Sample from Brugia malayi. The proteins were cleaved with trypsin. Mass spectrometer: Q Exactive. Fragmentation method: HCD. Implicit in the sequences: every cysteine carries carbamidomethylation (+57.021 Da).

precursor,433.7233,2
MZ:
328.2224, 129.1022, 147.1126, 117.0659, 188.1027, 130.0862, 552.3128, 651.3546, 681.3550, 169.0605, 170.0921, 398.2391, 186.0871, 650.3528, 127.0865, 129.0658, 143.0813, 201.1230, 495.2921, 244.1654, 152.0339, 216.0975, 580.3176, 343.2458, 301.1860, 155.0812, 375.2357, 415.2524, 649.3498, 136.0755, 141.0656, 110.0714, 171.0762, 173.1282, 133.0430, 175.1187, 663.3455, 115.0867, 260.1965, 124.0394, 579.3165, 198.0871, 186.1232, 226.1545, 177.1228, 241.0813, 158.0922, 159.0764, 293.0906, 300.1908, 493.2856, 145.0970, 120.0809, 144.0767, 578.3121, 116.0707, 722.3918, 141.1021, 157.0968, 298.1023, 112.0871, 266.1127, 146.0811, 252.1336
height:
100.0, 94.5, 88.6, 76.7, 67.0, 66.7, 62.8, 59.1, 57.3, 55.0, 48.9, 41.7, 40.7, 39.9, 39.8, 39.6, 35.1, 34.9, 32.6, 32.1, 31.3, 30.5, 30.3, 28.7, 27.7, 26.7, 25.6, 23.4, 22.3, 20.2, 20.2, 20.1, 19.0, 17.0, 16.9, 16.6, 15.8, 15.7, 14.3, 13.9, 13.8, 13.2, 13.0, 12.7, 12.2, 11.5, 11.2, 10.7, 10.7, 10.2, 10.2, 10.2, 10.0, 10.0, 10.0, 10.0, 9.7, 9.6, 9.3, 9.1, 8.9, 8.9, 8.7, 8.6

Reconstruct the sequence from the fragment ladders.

The precursor at m/z 433.7233, charge 2+, has a neutral mass of 865.432 Da.

The y ladder begins at 19.018 (water plus a proton) and is read from the C-terminus:
y1 147.1126: +128.0948 = K
y2 244.1654: +97.0528 = P
y3 301.1860: +57.0206 = G
y4 398.2391: +97.0531 = P
y5 495.2921: +97.0530 = P
y6 552.3128: +57.0207 = G
y7 681.3550: +129.0422 = E
How far from the last y ion to MH+? 185.08 = possibly A + N, or G + Q (order not shown)

From these steps alone: [185.08 Da]EGPPGPK.

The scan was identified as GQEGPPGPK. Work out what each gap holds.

Gap 185.08 -> GQ (185.080)
Calculated mass 865.429 Da; observed 865.432 Da.

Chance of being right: 0.99
Annotated peaks:
129.1022	y1-H2O
147.1126	y1
130.0862	y1-NH3
552.3128	y6
681.3550	y7
169.0605	b2-NH3
398.2391	y4
186.0871	b2
495.2921	y5
244.1654	y2
301.1860	y3
663.3455	y7-H2O
226.1545	y2-H2O
158.0922	a2
298.1023	b3-NH3
252.1336	int. GPP